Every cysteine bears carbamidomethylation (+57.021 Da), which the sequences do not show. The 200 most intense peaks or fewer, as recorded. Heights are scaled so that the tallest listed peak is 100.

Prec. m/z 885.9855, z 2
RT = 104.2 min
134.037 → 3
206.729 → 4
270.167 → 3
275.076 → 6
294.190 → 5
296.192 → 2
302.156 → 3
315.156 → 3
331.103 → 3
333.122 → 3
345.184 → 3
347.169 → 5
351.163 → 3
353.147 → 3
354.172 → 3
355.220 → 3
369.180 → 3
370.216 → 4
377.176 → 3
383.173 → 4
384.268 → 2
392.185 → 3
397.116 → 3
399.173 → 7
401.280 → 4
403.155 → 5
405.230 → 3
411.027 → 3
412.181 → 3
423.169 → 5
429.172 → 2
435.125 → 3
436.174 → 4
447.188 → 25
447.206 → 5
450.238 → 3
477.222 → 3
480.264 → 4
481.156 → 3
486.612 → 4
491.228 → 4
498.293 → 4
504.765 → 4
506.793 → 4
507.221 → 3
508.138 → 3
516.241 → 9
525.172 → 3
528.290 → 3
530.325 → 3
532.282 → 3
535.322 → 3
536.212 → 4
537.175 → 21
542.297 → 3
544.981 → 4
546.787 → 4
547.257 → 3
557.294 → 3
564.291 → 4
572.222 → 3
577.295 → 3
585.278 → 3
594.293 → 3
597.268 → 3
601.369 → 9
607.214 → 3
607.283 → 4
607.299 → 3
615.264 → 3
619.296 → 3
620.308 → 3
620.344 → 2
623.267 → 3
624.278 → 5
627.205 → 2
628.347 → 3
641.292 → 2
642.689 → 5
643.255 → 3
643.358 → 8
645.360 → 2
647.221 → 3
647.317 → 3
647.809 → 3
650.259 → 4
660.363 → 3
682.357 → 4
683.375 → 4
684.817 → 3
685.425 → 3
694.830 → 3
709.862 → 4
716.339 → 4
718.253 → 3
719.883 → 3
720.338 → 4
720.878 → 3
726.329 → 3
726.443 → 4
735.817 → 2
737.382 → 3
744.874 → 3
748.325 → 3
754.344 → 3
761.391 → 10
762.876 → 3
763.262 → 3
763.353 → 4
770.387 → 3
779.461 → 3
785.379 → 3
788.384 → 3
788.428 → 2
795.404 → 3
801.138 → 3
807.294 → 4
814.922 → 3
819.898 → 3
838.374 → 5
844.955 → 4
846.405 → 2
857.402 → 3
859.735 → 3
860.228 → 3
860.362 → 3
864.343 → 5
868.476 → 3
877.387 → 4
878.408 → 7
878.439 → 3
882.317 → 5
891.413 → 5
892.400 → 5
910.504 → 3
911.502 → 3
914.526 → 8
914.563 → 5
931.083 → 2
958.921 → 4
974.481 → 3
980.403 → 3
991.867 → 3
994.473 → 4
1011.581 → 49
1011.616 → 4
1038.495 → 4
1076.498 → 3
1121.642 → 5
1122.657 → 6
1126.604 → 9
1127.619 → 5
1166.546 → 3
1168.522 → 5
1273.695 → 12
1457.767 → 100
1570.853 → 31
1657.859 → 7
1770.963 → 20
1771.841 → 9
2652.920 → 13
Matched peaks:
* 401.280 = y3
* 530.325 = y4
* 601.369 = y5
* 914.526 = y8
* 1011.581 = y9
* 1126.604 = y10
* 1273.695 = y11
* 1457.767 = y13
* 1570.853 = y14
* 1657.859 = y15
* 498.293 = b5
* 645.360 = b6
* 628.347 = y11-H2O++
* 720.878 = y13-NH3++
* 296.192 = b3-H2O
* 1770.963 = p
* 447.188 = int. PSFD
Shortlist:
* ISLPSFDPAELAEIIR (very high)
Mods: none
Theoretical neutral mass: 1769.9564 Da
Precursor error: +0.1 ppm
Bonds covered: 10 of 15
Source protein: Branched-chain-amino-acid aminotransferase, mitochondrial (eca39, O14370)
Taxon: Schizosaccharomyces pombe
Residues the ladder does not order: P4-S5, A9-L11, I14-R16

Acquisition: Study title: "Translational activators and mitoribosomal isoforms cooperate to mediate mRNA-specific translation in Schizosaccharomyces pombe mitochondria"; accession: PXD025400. Species sampled: Schizosaccharomyces pombe 927. Sample details: material: mitochondria; extract: anti-cMyc immunoprecipitate. Proteins were digested with trypsin. Measurements were performed with timsTOF Pro as the instrument.